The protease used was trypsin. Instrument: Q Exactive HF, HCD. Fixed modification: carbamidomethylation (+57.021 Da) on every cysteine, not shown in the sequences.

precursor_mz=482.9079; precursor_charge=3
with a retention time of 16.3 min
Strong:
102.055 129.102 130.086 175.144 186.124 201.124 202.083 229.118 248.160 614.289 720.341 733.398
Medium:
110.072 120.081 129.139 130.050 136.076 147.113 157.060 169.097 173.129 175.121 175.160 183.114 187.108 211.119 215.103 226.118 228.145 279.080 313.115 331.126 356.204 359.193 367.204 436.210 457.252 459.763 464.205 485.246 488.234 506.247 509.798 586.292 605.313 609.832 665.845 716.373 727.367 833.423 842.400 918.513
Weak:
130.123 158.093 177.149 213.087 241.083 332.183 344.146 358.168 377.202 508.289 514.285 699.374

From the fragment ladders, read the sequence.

The neutral mass calculated from the precursor m/z 482.9079 and charge 3+ is 1445.702 Da.

y ladder as read from the C-terminus, with water plus a proton (19.018) as the base:
y1 147.113: +128.095 = K
y2 248.160: +101.047 = T
y3 377.202: +129.042 = E
y4 506.247: +129.045 = E
y5 605.313: +99.066 = V
y6 720.341: +115.028 = D
y7 833.423: +113.082 = L/I
Last y ion to MH+: 613.29 = residues not identified by this step

b ladder from the N-terminus, baseline proton = 1.007:
b2 228.145: +227.138 = a gap (could be A + R, or L/I + N, or Q + V, in either order)
b3 356.204: +128.059 = Q
b4 485.246: +129.042 = E
b5 614.289: +129.043 = E
b6 727.367: +113.078 = L/I
b7 842.400: +115.033 = D

Reading, N- to C-terminus: [227.138 Da]QEELDVEETK (unresolved stretches are given as masses). L is written for L/I.

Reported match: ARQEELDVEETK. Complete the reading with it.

- AR: calculated 227.138, observed 227.138
The peptide's calculated mass is 1445.700 Da.

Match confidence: secure
Ion assignments:
  102.055 imm. E
  129.102 y1-H2O
  130.086 y1-NH3
  147.113 y1
  211.119 b2-NH3
  228.145 b2
  248.160 y2
  344.146 int(DVE)
  356.204 b3
  359.193 y3-H2O
  377.202 y3
  457.252 a4
  485.246 b4
  488.234 y4-H2O
  506.247 y4
  586.292 a5
  605.313 y5
  614.289 b5
  699.374 a6
  720.341 y6
  727.367 b6
  833.423 y7
  842.400 b7